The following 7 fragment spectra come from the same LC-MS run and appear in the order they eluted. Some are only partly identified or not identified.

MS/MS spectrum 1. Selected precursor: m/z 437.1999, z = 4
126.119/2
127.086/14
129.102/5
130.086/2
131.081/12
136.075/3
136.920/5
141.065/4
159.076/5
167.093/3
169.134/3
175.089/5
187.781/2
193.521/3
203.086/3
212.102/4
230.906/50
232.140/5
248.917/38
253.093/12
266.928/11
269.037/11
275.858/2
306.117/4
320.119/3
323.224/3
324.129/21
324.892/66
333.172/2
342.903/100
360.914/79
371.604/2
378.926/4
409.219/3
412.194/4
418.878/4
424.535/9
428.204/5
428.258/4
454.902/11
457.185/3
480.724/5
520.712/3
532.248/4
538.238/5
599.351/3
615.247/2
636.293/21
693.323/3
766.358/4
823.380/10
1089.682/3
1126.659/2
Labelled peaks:
131.08,a2
141.07,b2-H2O
159.08,b2
212.10,b3-H2O
232.14,y2
412.19,y8 2+
424.54,y12 3+
457.19,b5-H2O
480.72,y9 2+
532.25,y6
538.24,y10 2+
693.32,y13 2+
823.38,y8
Likeliest peptide: GTAMNPVDHPH[+57.0215]GGGEGR
Confidence: 0.65
Runners-up: something unlisted (prob. 0.35)

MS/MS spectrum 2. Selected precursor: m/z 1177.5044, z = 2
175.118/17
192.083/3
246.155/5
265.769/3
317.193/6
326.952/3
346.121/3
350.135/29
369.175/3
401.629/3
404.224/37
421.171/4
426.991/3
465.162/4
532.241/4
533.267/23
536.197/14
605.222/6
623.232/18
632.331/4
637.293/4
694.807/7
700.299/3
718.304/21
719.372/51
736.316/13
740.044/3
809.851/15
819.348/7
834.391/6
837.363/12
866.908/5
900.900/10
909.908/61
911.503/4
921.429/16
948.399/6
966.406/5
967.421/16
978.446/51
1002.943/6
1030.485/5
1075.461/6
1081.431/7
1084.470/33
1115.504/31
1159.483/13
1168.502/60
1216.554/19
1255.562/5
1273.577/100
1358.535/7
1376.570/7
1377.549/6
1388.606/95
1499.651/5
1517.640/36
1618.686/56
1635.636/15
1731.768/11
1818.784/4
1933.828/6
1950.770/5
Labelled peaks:
175.12,y1
246.16,y2
317.19,y3
350.14,b3
404.22,y4
421.17,b4
465.16,DYAD internal
533.27,y5
536.20,b5
605.22,b6-H2O
623.23,b6
632.33,y6
637.29,y13 2+
694.81,y14 2+
718.30,b7-H2O
719.37,y7
736.32,b7
809.85,y16 2+
819.35,b8-H2O
834.39,y8
837.36,b8
900.90,y18-H2O 2+
909.91,y18 2+
921.43,y9
948.40,b9-H2O
966.41,b9
967.42,y19 2+
978.45,y10
1002.94,y20 2+
1075.46,y21-H2O 2+
1081.43,b10
1084.47,y21 2+
1115.50,y11
1168.50,precursor-H2O 2+
1216.55,y12
1255.56,y13-H2O
1273.58,y13
1358.54,b13-H2O
1376.57,b13
1388.61,y14
1499.65,y15-H2O
1517.64,y15
1618.69,y16
1635.64,b16
1731.77,y17
1818.78,y18
1933.83,y19
1950.77,b19
Likeliest peptide: ADYADSLTEN[+0.9840]GTHGSDSVESAAR
Confidence: 0.99
Mass error: +0.0 ppm
Bonds covered: 21 of 22
Source protein: Nucleoside diphosphate kinase (ndk, P0A764)
Location: 105-127

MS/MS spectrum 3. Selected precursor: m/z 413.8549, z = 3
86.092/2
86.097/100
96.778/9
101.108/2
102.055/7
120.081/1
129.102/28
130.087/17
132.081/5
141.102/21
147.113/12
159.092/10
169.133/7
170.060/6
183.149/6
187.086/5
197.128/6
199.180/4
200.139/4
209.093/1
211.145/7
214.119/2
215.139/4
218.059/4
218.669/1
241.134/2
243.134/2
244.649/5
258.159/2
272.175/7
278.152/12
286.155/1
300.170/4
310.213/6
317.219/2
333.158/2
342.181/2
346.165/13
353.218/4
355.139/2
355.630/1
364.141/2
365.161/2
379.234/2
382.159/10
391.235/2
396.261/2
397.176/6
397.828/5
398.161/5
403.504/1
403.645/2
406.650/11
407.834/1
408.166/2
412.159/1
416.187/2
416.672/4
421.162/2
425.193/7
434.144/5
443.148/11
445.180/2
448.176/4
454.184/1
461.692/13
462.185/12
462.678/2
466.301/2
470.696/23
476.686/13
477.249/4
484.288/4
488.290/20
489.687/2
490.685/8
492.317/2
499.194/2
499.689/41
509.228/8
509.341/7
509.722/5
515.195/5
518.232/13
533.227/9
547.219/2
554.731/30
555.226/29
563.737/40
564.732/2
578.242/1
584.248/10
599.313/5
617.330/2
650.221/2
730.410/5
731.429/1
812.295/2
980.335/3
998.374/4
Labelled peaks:
86.10,L/I immonium
101.11,K immonium
129.10,y1-H2O
130.09,y1-NH3
147.11,y1
159.09,W immonium
214.12,VN internal
218.06,C[+57.0215]G internal
258.16,WV-CO internal
272.18,a2
286.16,WV internal
300.17,b2
317.22,y3
355.14,y6-H2O 2+
355.63,y6-NH3 2+
364.14,y6 2+
412.16,y7-H2O 2+
421.16,y7 2+
461.69,y8-H2O 2+
462.19,y8-NH3 2+
470.70,y8 2+
477.25,y4
554.73,y9-H2O 2+
555.23,y9-NH3 2+
563.74,y9 2+
Likeliest peptide: LWVNPDC[+57.0215]GLK plus a calcium ion in place of two protons (+37.947 Da), site not determined
Confidence: 0.90
Source protein: 5-methyltetrahydropteroyltriglutamate--homocysteine methyltransferase (metE, Q8X8L5)
Location: 720-729

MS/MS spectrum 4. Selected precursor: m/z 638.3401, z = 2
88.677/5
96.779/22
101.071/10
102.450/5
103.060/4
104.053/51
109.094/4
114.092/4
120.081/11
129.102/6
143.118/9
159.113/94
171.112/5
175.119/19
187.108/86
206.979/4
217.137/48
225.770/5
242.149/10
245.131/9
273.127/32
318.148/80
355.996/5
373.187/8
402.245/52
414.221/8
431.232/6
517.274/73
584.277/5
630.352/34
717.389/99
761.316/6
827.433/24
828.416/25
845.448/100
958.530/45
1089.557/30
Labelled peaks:
101.07,Q immonium
104.05,M immonium
159.11,a2
175.12,y1
187.11,b2
217.14,ML-CO internal
242.15,LQ internal
245.13,ML internal
318.15,b3
402.25,y3
414.22,y7-H2O 2+
431.23,b4
517.27,y4
630.35,y5
717.39,y6
827.43,y7-H2O
828.42,y7-NH3
845.45,y7
958.53,y8
Likeliest peptide: SVMLQSLN[+0.9840]NIR
Confidence: 0.98
Mass error: +0.3 ppm
Bonds covered: 8 of 10
Source protein: DNA-binding protein StpA (stpA, P0ACG2)
Location: 2-12

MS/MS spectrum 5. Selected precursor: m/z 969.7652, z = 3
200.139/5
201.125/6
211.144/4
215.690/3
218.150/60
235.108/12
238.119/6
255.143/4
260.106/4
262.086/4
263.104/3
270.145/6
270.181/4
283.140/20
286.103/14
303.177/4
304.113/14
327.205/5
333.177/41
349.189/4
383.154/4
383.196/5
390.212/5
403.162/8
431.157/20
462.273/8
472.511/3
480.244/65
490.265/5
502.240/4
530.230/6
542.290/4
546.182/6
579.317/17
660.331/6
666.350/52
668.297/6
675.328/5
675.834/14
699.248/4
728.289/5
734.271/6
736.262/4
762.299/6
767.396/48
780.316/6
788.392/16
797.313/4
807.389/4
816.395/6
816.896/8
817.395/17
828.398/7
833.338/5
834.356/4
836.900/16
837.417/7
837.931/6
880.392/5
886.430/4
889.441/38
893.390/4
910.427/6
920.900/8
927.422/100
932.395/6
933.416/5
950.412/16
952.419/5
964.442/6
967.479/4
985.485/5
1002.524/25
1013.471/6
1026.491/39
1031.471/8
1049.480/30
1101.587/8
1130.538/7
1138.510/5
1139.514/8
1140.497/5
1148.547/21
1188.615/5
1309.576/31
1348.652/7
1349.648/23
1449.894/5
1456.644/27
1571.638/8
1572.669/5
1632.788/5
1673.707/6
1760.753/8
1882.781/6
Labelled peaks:
200.14,y2-H2O
201.13,y2-NH3
218.15,y2
235.11,DF-CO internal
260.11,VC[+57.0215] internal
262.09,C[+57.0215]T internal
263.10,DF internal
270.18,b3
286.10,STD-H2O internal
304.11,STD internal
327.21,b4
333.18,y3
383.15,N[-17.0265]GEV internal
431.16,FN[-17.0265]GE internal
462.27,a5
480.24,y4
490.27,b5
579.32,y5
666.35,y6
767.40,y7
880.39,y16 2+
920.90,y17-H2O 2+
927.42,y8
932.40,b9-H2O
950.41,b9
1026.49,y9
1031.47,b10-H2O
1049.48,b10
1130.54,b11-H2O
1138.51,y10-NH3
1148.55,b11
1309.58,y12
1456.64,y13
Likeliest peptide: GVLGYTEDDVVSTDFN[-17.0265]GEVC[+57.0215]TSVFDAK
Confidence: 0.60
Runners-up: something unlisted (prob. 0.40)

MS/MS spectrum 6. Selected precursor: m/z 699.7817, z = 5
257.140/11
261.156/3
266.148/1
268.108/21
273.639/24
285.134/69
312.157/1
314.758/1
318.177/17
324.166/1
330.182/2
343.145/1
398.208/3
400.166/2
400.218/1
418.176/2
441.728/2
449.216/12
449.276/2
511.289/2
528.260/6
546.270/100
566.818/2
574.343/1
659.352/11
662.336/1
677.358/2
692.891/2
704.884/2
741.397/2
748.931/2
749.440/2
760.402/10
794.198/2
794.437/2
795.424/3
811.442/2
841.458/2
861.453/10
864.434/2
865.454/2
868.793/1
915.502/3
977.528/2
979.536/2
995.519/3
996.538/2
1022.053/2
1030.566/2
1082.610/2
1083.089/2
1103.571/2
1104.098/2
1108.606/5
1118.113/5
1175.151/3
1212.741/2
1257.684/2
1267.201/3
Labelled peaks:
257.14,a2
261.16,y3
273.64,y6 2+
285.13,b2
318.18,y4
330.18,y7 2+
343.15,PMGG internal
398.21,b7 2+
400.17,PMGGG internal
400.22,NALT internal
441.73,b8 2+
449.22,y5
511.29,PSVNL internal
546.27,y6
659.35,y7
748.93,b13 2+
760.40,y8
795.42,b7
861.45,y9
864.43,b8-H2O
915.50,b16 2+
977.53,b9-H2O
979.54,b17 2+
995.52,b9
1103.57,b19 2+
1108.61,b10
Likeliest peptide: FHPSVNLSILKFLGFEQTFKNALTTLPMGGGK as its M+2 isotope
Confidence: 0.98
Bonds covered: 16 of 31
Source protein: NADP-specific glutamate dehydrogenase (gdhA, P00370)
Location: 97-128

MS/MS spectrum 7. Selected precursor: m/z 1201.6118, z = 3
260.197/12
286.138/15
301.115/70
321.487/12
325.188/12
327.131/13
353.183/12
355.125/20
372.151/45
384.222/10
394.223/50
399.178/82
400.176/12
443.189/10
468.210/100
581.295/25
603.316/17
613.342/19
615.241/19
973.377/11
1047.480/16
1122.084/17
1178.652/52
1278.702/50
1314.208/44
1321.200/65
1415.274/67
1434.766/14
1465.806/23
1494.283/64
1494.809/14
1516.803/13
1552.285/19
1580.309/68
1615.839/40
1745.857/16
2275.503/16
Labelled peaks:
260.20,y2
301.12,b3
355.13,b4-NH3
372.15,b4
384.22,LAQA internal
443.19,b5
603.32,y5
615.24,b7
1122.08,y22 2+
1178.65,y23 2+
1278.70,y25 2+
1314.21,y26 2+
1415.27,y28 2+
1465.81,y29 2+
1494.28,y30 2+
1516.80,y15
1580.31,y32 2+
1615.84,y33 2+
Likeliest peptide: ANDAAGDGTTTATVLAQAIITEGLKAVAAGMN[+0.9840]PMDLK as its M+1 isotope
Confidence: 0.60
Runners-up: ANDAAGDGTTTATVLAQ[+0.9840]AIITEGLKAVAAGMNPMDLK as its M+1 isotope (prob. 0.30)
Source protein: Chaperonin GroEL (groEL, P0A6F7)
Location: 81-117

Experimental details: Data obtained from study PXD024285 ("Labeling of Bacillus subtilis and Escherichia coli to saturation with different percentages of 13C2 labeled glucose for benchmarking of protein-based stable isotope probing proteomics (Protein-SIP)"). Organisms in this study: Escherichia coli and Bacillus subtilis subsp. subtilis 6051-HGW. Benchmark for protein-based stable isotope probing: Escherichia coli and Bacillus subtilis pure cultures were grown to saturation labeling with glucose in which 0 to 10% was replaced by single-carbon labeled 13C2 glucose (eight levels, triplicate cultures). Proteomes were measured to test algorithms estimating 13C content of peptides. Conditions of this sample: strain: K12; material: cells; medium: M9 minimal medium with glucose; treatment: glucose-2-13C labeling; dose: 0% 13C2 glucose (natural abundance). Digestion protease: trypsin. Setup: Q Exactive Plus, HCD.